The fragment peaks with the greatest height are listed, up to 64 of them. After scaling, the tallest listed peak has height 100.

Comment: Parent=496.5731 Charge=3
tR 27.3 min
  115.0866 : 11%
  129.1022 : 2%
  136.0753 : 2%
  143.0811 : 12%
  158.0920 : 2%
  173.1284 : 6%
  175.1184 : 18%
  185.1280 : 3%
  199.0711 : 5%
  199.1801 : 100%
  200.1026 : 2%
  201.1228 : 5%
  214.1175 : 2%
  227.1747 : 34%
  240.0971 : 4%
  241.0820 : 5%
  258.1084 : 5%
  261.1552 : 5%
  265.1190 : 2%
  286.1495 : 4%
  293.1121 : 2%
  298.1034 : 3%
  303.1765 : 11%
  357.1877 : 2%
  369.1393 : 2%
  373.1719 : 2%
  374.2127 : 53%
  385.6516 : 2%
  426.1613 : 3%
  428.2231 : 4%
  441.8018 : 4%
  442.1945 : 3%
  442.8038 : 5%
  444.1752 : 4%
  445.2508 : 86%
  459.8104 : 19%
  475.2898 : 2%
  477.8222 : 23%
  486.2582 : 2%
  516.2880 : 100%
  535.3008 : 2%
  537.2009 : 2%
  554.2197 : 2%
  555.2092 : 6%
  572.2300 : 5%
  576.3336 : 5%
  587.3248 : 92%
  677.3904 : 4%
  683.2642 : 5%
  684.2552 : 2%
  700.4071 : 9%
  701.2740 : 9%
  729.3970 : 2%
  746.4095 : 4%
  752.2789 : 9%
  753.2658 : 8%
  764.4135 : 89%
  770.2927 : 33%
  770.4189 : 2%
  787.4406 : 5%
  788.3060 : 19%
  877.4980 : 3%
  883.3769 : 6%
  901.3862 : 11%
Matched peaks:
516.2880	y5
587.3248	y6
445.2508	y4
374.2127	y3
770.2927	b7-H2O
788.3060	b7
175.1184	y1
143.0811	int(AA)
115.0866	int(AA-CO)
303.1765	y2
901.3862	b8
700.4071	y7
701.2740	b6
883.3769	b8-H2O
555.2092	b5-NH3
173.1284	int(SL-CO)
787.4406	y8
258.1084	int(EQ)
683.2642	b6-H2O
572.2300	b5
201.1228	int(SL)
286.1495	y2-NH3
444.1752	b4
240.0971	int(EQ-H2O)
428.2231	y4-NH3
426.1613	b4-H2O
298.1034	b3-NH3
185.1280	int(LA)
200.1026	int(AQ)
158.0920	a2
770.4189	y8-NH3
357.1877	y3-NH3
554.2197	b5-H2O
214.1175	int(AAA)
Best hit: QGEEQESLAAAAQR (0.80); or QEGEQESLAAAAQR (0.15)

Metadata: Sample origin: Homo sapiens. Enzyme: trypsin. Fragmentation: HCD.